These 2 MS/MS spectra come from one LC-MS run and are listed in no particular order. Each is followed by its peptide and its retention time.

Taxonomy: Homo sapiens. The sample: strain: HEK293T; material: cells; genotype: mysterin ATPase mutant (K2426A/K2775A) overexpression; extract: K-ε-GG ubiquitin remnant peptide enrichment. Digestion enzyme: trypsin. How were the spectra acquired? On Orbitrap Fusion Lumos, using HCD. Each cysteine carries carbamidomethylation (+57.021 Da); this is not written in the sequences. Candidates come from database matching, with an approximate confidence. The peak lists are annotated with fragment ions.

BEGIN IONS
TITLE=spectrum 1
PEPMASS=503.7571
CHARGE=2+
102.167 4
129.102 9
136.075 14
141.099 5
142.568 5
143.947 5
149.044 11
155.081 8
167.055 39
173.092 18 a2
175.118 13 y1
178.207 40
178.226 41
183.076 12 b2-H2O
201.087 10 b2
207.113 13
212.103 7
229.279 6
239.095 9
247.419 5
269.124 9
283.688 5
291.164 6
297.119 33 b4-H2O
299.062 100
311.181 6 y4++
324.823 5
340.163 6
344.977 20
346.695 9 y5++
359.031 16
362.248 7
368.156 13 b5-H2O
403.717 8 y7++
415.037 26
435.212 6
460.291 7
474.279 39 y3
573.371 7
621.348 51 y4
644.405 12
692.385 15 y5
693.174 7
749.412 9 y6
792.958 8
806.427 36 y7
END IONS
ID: EAGGAFGK[GG]R, 99%
Retention time: 31.0 min

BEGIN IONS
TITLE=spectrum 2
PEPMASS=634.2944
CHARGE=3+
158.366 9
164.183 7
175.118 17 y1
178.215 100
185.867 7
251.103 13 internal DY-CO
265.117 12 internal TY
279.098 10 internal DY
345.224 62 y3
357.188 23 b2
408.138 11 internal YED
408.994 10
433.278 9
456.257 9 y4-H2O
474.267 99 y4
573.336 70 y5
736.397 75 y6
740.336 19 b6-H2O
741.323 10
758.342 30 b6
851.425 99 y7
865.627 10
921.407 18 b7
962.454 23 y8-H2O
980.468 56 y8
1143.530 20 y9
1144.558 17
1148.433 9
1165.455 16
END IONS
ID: NK[GG]DQGTYEDYVEGLR, 99%
Retention time: 61.1 min